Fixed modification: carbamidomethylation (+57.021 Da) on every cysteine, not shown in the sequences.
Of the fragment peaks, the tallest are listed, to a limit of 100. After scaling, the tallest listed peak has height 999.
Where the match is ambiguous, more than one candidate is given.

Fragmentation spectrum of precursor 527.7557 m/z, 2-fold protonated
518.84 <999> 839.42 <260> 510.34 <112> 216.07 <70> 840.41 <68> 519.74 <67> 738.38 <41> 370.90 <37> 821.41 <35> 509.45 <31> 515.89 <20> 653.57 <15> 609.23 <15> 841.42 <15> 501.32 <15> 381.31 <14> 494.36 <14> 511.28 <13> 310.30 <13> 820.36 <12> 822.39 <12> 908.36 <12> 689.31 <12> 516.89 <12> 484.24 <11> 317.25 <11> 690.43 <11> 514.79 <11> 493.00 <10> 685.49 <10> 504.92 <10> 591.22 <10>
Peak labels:
738.38 y6
839.42 y7
216.07 b2
821.41 y7-H2O
518.84 precursor-H2O²⁺
840.41 y7 M+1
Plausible peptides: {"SQTEDIAYK": 0.99}
Modified residues: none
Molecular formula: C45H71N11O18
Calculated monoisotopic mass: 1053.4979 Da
Mass error: -1.0 ppm
Matched intensity: 74%
Bonds covered: 2 of 8
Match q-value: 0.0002
Measured neutral mass: 1053.497 Da

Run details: The origin of the sample is Magallana gigas. Proteolysis: trypsin. The fragment scans are low resolution (about ±0.5 m/z).